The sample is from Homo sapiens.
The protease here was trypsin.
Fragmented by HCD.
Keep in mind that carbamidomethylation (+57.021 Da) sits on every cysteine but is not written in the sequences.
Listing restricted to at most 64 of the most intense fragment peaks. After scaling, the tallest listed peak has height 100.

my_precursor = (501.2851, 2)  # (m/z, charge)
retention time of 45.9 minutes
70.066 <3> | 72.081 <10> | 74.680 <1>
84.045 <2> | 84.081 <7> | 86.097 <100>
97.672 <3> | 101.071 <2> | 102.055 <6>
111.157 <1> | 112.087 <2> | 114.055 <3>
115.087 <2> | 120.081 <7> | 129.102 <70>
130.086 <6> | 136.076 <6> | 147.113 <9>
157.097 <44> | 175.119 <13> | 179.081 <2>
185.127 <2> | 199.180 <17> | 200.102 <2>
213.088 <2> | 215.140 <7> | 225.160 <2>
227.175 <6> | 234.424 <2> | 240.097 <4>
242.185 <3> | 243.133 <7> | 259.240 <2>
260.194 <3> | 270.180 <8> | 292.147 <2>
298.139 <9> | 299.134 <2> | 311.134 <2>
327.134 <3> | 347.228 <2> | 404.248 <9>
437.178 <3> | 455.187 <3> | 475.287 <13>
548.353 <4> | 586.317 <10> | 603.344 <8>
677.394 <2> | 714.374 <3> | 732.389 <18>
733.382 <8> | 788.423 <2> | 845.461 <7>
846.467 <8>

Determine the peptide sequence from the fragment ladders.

From precursor m/z 501.2851 and charge 2+, the neutral mass comes to 1000.556 Da.

With water plus a proton (19.018) as the starting point, the y ladder from the C-terminus reads:
y1 147.113: +128.095 = K
y2 260.194: +113.081 = L/I
y3 347.228: +87.034 = S
y4 404.248: +57.020 = G
y5 475.287: +71.039 = A
y6 603.344: +128.057 = Q
y7 732.389: +129.045 = E
y8 845.461: +113.072 = L/I
End of the y ladder to MH+: 156.10 = a gap, perhaps R, or G + V

b-ion series, N-terminus onward, starting at 1.007 (a proton):
b 157.097: +156.090 = a gap, perhaps R, or G + V
b 270.180: +113.083 = L/I

Combined: <156.090>LEQAGSLK. These steps give only the mass of each gap. Mass does not tell L from I, so L stands for either.

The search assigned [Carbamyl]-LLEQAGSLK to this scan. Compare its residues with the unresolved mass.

The gap of 156.090 is [Carbamyl]-L, calculated 156.090.
Peptide mass: 1000.555 Da (calculated).

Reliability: 99%
Annotated peaks:
84.045 → imm. E-H2O
84.081 → imm. K-NH3
86.097 → imm. L/I
101.071 → imm. Q
102.055 → imm. E
129.102 → a1
130.086 → y1-NH3
147.113 → y1
157.097 → b1
200.102 → internal QA
215.140 → internal LE-CO
242.185 → a2
243.133 → internal LE
260.194 → y2
270.180 → b2
347.228 → y3
404.248 → y4
475.287 → y5
586.317 → y6-NH3
603.344 → y6
714.374 → y7-H2O
732.389 → y7
845.461 → y8